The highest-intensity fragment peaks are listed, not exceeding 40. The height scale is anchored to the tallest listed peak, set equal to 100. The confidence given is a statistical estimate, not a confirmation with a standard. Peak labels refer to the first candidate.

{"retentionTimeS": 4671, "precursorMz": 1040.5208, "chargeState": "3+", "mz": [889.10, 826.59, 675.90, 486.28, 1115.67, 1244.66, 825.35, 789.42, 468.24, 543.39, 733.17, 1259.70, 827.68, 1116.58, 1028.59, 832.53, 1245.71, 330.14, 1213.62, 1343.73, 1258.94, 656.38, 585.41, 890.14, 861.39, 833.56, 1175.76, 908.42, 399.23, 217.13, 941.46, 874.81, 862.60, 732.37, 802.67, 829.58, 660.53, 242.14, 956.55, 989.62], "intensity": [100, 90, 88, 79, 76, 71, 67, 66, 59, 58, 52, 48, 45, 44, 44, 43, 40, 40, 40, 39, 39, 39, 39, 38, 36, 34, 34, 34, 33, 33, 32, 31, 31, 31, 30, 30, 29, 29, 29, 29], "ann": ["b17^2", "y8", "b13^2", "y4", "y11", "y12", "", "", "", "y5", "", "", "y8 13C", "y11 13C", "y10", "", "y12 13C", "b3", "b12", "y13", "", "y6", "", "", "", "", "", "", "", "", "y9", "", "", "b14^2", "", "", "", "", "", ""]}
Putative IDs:
1. [Acetyl]-ATDSSVGSSHIEHLLAEVESSDGLLGPTLR, 0.99
Elemental formula: C132H215N37O50
Theoretical neutral mass: 3118.5419 Da
Mass error: -0.4 ppm
Backbone bonds with an ion: 13 of 29
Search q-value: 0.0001
Protein match: Exocyst complex component (A0A913YNL6)
Residues: 2-31
Protein's organism: Exaiptasia diaphana
Precursor neutral mass: 3118.541 Da
Order not fixed by the main ion series: A1-D3, S4-E12, L15-E17, G23-L24, P27-R30

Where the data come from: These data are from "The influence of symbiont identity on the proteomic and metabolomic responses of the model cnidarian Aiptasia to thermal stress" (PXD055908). The sample material stems from Exaiptasia diaphana. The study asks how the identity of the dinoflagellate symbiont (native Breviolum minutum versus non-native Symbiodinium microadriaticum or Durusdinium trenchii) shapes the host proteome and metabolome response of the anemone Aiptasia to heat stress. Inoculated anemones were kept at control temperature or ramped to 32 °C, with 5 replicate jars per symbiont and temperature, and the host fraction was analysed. Sample conditions: material: host tissue fraction (symbionts removed). Digestion of the proteins employed trypsin. The instrument in this experiment was Orbitrap Fusion Lumos; ions were fragmented by HCD. The fragment scans are low resolution (about ±0.5 m/z).